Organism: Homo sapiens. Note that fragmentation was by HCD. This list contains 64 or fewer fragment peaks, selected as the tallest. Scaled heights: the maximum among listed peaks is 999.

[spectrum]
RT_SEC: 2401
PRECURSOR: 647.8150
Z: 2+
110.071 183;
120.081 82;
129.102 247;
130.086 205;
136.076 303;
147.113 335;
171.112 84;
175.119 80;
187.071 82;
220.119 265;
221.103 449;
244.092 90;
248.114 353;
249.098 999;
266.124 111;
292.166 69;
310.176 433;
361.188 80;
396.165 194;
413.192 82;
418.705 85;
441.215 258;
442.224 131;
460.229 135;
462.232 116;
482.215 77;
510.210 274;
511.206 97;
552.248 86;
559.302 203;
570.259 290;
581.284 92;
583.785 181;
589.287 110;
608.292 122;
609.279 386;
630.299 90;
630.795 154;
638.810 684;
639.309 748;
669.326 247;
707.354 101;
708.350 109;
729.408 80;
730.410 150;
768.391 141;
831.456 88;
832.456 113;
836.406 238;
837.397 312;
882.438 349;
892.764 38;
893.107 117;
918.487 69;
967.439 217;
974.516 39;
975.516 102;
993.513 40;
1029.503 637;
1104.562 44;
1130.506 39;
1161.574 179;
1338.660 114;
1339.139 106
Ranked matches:
1. QHFNVVEMYK (99%)
Formula: C59H87N15O16S
Calculated mass: 1293.6176 Da
Error: -1.7 ppm
Cleavages seen: 9 of 9
Protein's organism: Homo sapiens
Stretches of unproven order: none
Fragment annotation: 249.10 b2-NH3, 639.31 prec-H2O²⁺ 13C, 638.81 prec-H2O²⁺, 1029.50 y8, 310.18 y2, 609.28 b5-NH3, 248.11 b2-H2O, 882.44 y7, 147.11 y1, 136.08 imm. Y, 570.26 y4, 510.21 b4-NH3, 441.22 y3, 669.33 y5, 129.10 y1-H2O, 836.41 b7-H2O, 967.44 b8-H2O, 130.09 y1-NH3, 396.17 b3-NH3, 110.07 imm. H, 583.79 y9²⁺, 768.39 y6, 608.29 b5-H2O, 266.12 b2, 708.35 b6-NH3, 707.35 b6-H2O, 552.25 y4-H2O, 418.71 b7-H2O²⁺, 120.08 imm. F, 413.19 b3, 361.19 FNV internal, 292.17 y2-H2O, 1130.51 b9-H2O